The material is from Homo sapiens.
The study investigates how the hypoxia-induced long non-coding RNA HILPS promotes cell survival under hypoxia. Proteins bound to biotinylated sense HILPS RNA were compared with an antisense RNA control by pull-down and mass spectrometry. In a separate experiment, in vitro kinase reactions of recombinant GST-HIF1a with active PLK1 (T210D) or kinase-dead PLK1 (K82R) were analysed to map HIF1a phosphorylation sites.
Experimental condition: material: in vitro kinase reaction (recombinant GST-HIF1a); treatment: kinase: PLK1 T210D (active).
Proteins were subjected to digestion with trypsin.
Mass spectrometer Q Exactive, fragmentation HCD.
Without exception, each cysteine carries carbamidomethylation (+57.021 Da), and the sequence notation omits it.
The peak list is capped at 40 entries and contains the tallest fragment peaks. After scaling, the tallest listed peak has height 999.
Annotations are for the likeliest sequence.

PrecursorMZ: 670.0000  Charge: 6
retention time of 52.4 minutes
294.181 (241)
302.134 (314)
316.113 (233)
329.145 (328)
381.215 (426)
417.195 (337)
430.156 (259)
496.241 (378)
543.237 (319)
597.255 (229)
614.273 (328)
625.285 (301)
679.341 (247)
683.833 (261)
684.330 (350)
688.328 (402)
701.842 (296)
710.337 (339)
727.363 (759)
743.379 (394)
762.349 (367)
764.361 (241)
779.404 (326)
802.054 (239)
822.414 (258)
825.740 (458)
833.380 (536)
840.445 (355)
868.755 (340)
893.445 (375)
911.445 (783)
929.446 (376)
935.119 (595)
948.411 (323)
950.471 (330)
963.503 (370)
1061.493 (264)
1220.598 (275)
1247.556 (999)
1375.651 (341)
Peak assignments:
294.181 → y2 +FK
381.215 → y3 +S
496.241 → y4 +D
625.285 → y5 +E
762.349 → y6 +H
833.380 → y7 +A
417.195 → y7(2+)
948.411 → y8 +D
1061.493 → y9 +I
1247.556 → y11 +GE
1375.651 → y12 +K
688.328 → y12(2+)
764.361 → y19(3+)
802.054 → y20(3+) +L
825.740 → y21(3+) +A
868.755 → y22(3+) +E
911.445 → y24(3+) +GA
935.119 → y25(3+) +A
727.363 → b7
840.445 → b8 +L
710.337 → b7-NH3
302.134 → int. SDV
316.113 → int. ADE
329.145 → int. AGAE
430.156 → int. NADE
Leading candidate: ALINADELASDVAGAEALLDRHQEHKGEIDAHEDSFK
Posterior probability: 99%
Elemental formula: C171H268N50O62
Calculated mass: 4013.9355 Da
Precursor mass error: +5.2 ppm
Cleavages seen: 18 of 36
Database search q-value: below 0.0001
Protein match: Spectrin alpha chain, non-erythrocytic 1 (SPTAN1, Q13813)
Residues: 382-418
Protein's organism: Homo sapiens
Precursor neutral mass: 4013.956 Da
Residues the ladder does not order: A1-E7, A9-V12, G14-A15, L19-H25, G27-E28, F36-K37